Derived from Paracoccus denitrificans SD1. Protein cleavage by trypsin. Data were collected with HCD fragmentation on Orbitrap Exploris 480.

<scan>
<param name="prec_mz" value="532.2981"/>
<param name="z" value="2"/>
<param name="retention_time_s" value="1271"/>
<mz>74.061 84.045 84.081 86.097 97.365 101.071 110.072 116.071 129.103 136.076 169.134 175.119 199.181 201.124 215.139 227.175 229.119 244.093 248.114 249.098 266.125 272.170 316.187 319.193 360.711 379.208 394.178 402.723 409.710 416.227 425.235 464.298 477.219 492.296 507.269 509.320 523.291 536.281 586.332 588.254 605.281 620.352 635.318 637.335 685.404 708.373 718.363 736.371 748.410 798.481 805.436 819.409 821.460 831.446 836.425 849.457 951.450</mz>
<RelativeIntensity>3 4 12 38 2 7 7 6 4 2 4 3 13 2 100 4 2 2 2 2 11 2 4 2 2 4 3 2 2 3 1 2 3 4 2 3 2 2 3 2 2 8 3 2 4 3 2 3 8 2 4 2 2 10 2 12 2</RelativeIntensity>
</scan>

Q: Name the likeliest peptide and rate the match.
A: ILQHQQTPV [99%]

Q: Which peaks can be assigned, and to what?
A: {"y2 +PV": 215.139, "y3 +T": 316.187, "b2 +IL": 227.175, "b4 +QH": 492.296, "b5 +Q": 620.352, "b6 +Q": 748.410, "b7 +T": 849.457, "b7++": 425.235, "y7-H2O": 819.409, "b7-H2O": 831.446, "b7-H2O++": 416.227, "a2": 199.181, "a4": 464.298, "a7": 821.460, "parent-H2O++": 523.291, "internal QH": 266.125, "internal LQH": 379.208, "internal LQHQ": 507.269, "imm(T)": 74.061, "imm(Q-NH3)": 84.045, "imm(L/I)": 86.097, "imm(Q)": 101.071, "imm(H)": 110.072}